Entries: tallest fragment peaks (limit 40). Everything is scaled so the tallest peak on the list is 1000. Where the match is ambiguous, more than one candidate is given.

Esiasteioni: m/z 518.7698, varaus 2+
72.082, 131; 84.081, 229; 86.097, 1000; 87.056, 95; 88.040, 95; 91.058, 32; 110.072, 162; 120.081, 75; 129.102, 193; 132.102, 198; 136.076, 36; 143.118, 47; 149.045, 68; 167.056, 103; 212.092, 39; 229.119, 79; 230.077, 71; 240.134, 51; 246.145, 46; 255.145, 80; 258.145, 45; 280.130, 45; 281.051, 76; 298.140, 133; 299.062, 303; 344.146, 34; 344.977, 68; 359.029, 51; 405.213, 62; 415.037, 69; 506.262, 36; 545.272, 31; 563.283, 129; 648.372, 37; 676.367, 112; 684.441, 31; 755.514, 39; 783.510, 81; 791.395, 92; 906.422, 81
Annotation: y1 (132.102); y2 (246.145); b2 (258.145); b3 (405.213); b4 (506.262); b5 (563.283); b6 (676.367); b7 (791.395); y2-NH3 (229.119); y3-NH3 (344.146); b2-H2O (240.134); b5-H2O (545.272); a6 (648.372); DN internal (230.077); imm. K-NH3 (84.081); imm. L/I (86.097); imm. N (87.056); imm. D (88.040); imm. F (120.081)
Peptide candidates:
- KEFTGIDNL [very high]
Modified residues: none; Molecular formula: C46H73N11O16; Calculated monoisotopic mass: 1035.5237 Da; Precursor mass error: +1.3 ppm; Bond coverage: 7 of 8; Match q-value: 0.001; Taxon: Homo sapiens; Residues whose order the peaks leave open: K1-E2

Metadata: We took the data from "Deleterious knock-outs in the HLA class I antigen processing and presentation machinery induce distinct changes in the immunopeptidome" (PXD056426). Sample species: Homo sapiens. Sample details: strain: HAP1; material: cultured cells; extract: HLA class I immunopeptides (W6/32 immunoprecipitation). Which protease was used? None; the peptides were measured undigested. The spectra come from Q Exactive HF, and fragmentation was by HCD.